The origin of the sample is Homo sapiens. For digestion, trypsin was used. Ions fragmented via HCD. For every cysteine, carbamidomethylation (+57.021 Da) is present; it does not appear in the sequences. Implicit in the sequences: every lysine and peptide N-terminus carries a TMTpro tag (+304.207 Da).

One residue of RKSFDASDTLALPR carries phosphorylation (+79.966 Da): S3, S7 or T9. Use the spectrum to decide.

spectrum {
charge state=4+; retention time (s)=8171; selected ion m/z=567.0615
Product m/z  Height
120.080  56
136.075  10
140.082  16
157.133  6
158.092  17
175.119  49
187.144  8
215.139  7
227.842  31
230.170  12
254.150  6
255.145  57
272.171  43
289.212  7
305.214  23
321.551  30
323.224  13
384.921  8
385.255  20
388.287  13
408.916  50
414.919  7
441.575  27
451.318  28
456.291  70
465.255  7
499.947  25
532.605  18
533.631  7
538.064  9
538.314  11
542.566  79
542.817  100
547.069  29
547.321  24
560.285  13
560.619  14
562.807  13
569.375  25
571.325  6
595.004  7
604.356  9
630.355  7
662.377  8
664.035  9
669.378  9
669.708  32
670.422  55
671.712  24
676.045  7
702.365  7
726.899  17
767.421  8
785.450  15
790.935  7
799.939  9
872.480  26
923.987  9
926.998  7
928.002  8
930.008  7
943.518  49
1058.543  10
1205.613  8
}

Fits S3, not S7: b_5^3+ at 441.575, y_8 at 872.480 and y_9 at 943.518. Evidence: b_5^3+ at 441.575, y_6 at 670.422 and y_9 at 943.518. Fits S3. Does not fit T9. It is on S3, making the peptide RKS[Phospho]FDASDTLALPR.

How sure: 99%
Peak identities:
mz,ion
120.08,immonium F
158.09,y_1-NH3
175.12,y_1
187.14,internal TL-CO
215.14,internal TL
255.15,y_2-NH3
272.17,y_2
305.21,intact tag
385.26,y_3
441.58,b_5^3+
456.29,y_4
465.26,b_6^3+
532.61,b_8^3+
542.57,parent-H3PO4^4+
542.82,parent-H3PO4^4+ M+1
562.81,parent-NH3^4+
569.38,y_5
670.42,y_6
785.45,y_7
799.94,b_9-H3PO4^2+
872.48,y_8
943.52,y_9
1058.54,y_10
1205.61,y_11